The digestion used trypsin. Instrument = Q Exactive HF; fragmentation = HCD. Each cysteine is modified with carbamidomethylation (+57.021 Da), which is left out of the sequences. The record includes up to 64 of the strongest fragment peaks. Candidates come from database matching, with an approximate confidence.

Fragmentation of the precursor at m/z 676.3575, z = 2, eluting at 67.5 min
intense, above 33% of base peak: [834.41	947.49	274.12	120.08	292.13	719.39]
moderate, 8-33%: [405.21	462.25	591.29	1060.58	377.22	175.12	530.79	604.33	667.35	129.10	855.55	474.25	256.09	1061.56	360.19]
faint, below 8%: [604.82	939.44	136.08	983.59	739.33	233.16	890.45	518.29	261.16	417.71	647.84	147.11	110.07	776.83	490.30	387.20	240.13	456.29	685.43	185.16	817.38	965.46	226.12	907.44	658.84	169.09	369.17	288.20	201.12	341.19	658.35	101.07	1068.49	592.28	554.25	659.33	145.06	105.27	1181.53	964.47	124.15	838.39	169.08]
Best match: GSFLIDKEGMVR - 0.99
Mods: none
Calculated mass: 1350.6966 Da
Precursor error: +2.9 ppm
Cleavages seen: 10 of 11
Observed mass: 1350.700 Da
Peak labels:
- 120.08: immonium F
- 145.06: b2
- 175.12: y1
- 233.16: internal FL-CO
- 261.16: internal FL
- 274.12: b3-H2O
- 292.13: b3
- 360.19: y6++
- 377.22: a4
- 387.20: b4-H2O
- 405.21: b4
- 417.71: y7++
- 462.25: y4
- 474.25: b9++
- 490.30: a5
- 518.29: b5
- 530.79: y9++
- 591.29: y5
- 604.33: y10++
- 647.84: y11++
- 667.35: p-H2O++
- 719.39: y6
- 817.38: y7-NH3
- 834.41: y7
- 890.45: b8
- 947.49: b9
- 1060.58: y9